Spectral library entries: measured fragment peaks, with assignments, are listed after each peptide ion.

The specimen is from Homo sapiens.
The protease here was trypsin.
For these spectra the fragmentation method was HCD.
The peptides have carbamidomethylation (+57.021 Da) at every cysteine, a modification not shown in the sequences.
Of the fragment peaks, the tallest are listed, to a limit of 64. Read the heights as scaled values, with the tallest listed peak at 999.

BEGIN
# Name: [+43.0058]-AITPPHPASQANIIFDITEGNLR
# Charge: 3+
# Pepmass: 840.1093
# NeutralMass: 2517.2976
Product m/z  height       assignment
--------------------------------------
175.118      184          y1
185.129      59
187.144      58           int. IT-CO
199.107      35           int. TP
199.180      64
200.139      209          a2
207.076      52
215.138      48           int. IT
228.134      702          b2
233.163      61
235.118      65           int. PH
244.574      38
251.152      37
263.101      42           int. FD
271.175      43           y2-NH3
278.154      29
288.203      67           y2
294.154      275
296.405      33
320.161      50
329.182      321          b3
376.188      45           int. IFD
398.220      50
441.225      88
450.719      141          y8-NH3++
459.269      444          y4
501.245      89
507.266      160
588.307      202          y5
617.239      38
660.345      39           b6
662.325      46
689.359      511          y6
762.358      40
786.402      62
802.438      511          y7
809.923      145
841.929      61
900.431      594          y8-NH3
917.471      554          y8
945.519      413
985.527      75
1001.487     152
1013.511     270
1029.555     51
1064.538     999          y9
1113.560     56
1114.573     67           b11
1175.608     62
1176.631     63
1177.622     465          y10
1185.600     158
1211.583     74           b12-NH3
1228.601     358          b12
1239.614     55
1322.685     73
1341.687     73           b13
END
Probability: 99%

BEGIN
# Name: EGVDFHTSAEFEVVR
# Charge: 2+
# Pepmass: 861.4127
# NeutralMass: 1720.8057
Product m/z  height       assignment
--------------------------------------
110.072      155          H immonium
120.082      28           F immonium
158.092      14           y1-NH3
175.120      132          y1
187.072      73           b2
239.115      71           int. HT
240.136      21
257.140      18           int. FH-CO
268.131      31           b3-H2O
274.188      32           y2
285.136      164          int. FH
333.019      18
337.152      17
373.257      109          y3
374.729      15
383.157      143          b4-H2O
386.182      30           int. FHT
388.187      24
400.161      37           int. DFH
401.168      119          b4
449.168      19
493.202      19
502.300      39           y4
503.215      26
520.242      23           a5
548.236      26           b5
578.795      322          y10-H2O++
587.797      305          y10++
639.293      94
649.370      136          y5
652.327      220          y11-H2O++
657.302      105          a6
661.333      240          y11++
667.285      112          b6-H2O
685.295      275          b6
709.832      38
710.344      25
718.846      111          y12++
719.346      122          y12++ M+1
759.370      40           y13-H2O++
760.401      21           y6-H2O
768.345      83
768.884      29
778.414      115          y6
786.343      104          b7
787.880      24           y14-H2O++
796.890      69           y14++
834.896      22
843.401      388
849.450      148          y7
852.408      999          precursor-H2O++
873.377      23           b8
936.482      601          y8
944.415      25           b9
1019.519     99           y9-H2O
1037.532     879          y9
1073.457     25           b10
1156.563     32
1174.591     445          y10
1221.535     24
1321.670     107          y11
1322.653     64
1349.578     29           b12
1436.681     35           y12
END
Probability: 99%

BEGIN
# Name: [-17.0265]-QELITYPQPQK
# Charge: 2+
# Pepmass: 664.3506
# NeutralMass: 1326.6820
Product m/z  height       assignment
--------------------------------------
101.071      159          Q immonium
102.056      103          E immonium
110.072      169
120.081      253
129.102      261          y1-H2O
130.087      121          y1-NH3
136.076      316          Y immonium
144.081      154
147.113      328          y1
158.093      124
169.097      101
171.149      89
173.129      101
175.119      108
186.087      176
187.144      267          int. IT-CO
199.181      267          int. LI-CO
200.139      222
201.124      134
204.134      139
212.102      99
215.140      247          int. IT
221.129      208
226.119      248          int. PQ
227.175      119          int. LI
228.134      88
249.123      111
269.123      216
287.135      84
310.213      112
326.172      160          a3
352.176      244
354.166      374          b3
368.194      188
372.224      950          y3
386.201      84
439.254      240          a4
452.232      205
467.251      195          b4
509.312      153
550.287      474          b5-H2O
568.295      247          b5
597.336      999          y5
643.351      168
656.343      132
689.882      133
690.372      115
703.346      343
711.437      106
735.367      105
760.400      525          y6
802.463      148
844.491      304
861.446      995          y7
903.446      119
930.519      121
933.466      97
943.561      350
964.454      107
1042.626     128
1043.603     86
1080.528     86
1081.516     108
1143.668     130
END
Probability: 99%

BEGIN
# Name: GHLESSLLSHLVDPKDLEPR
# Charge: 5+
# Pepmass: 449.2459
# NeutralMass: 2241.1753
Product m/z  height       assignment
--------------------------------------
102.055      91           E immonium
109.076      34
110.072      95           H immonium
120.081      103
129.102      259
130.050      26
136.076      55
137.116      27
167.055      57
167.092      25           a2
168.056      31
169.052      32
173.128      90           int. SL-CO
175.119      30           y1
178.061      34
195.087      185          b2
199.181      46           int. LL-CO
201.123      51           int. SL
223.063      35
224.063      26
225.097      70           int. SH
226.155      124          int. PK
227.177      28           int. LL
239.624      24
251.148      35           int. HL
272.171      290          y2
288.131      25
308.171      112          b3
320.173      25           int. LSH-H2O
330.676      70
338.181      132          int. LSH
341.181      36           int. DPK
359.027      26
360.028      114
361.026      269
362.026      481
363.024      219
379.214      78           y6++
389.097      30
423.275      25
427.740      999          y7++
430.086      29
431.087      49
432.087      201
433.085      103
437.211      101          b4
451.269      52           int. LLSH
465.245      98           int. HLVD
506.233      58           b5-H2O
506.949      44           y13+++
507.286      60           y13+++ M+1
514.299      79           y4
524.244      45           b5
552.278      141
575.252      62
583.306      61           int. PKDLE
591.334      27           y10++
593.268      122          b6-H2O
611.276      101          b6
629.325      274          y5
665.361      183
703.379      39           y12++
757.420      66           y6
778.446      72
END
Probability: 99%

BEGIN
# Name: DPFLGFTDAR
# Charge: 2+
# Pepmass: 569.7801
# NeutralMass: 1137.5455
Product m/z  height       assignment
--------------------------------------
84.045       32
84.082       52
86.097       496          L/I immonium
99.056       20
101.071      23
102.055      51
110.072      69
120.081      925          F immonium
129.103      102
130.086      23
136.076      80
141.102      70
147.113      79
157.097      29
157.134      29
167.082      29
169.098      115
171.078      24
173.056      28
175.119      114          y1
183.149      34
185.092      268          a2
185.129      53
185.164      22
191.049      32
199.179      22
213.087      321          b2
217.134      68           int. PF-CO
228.135      30
233.166      101          int. FL-CO
234.144      28
245.128      79           int. PF
246.156      397          y2
253.143      22
256.129      80
261.159      20           int. FL
271.139      25
283.144      56
293.096      34
342.142      76           b3-H2O
360.155      608          b3
396.191      20
427.230      21
441.280      48
455.225      19           b4-H2O
456.218      61
456.292      21
462.230      66           y4
473.238      89           b4
475.791      27
512.265      23           y9++
530.257      32           b5
584.326      21
609.299      171          y5
666.320      999          y6
671.422      71
726.427      21
736.369      64
779.406      491          y7
827.449      22
881.560      125
926.473      195          y8
946.425      25           b9-H2O
968.586      73
END
Probability: 99%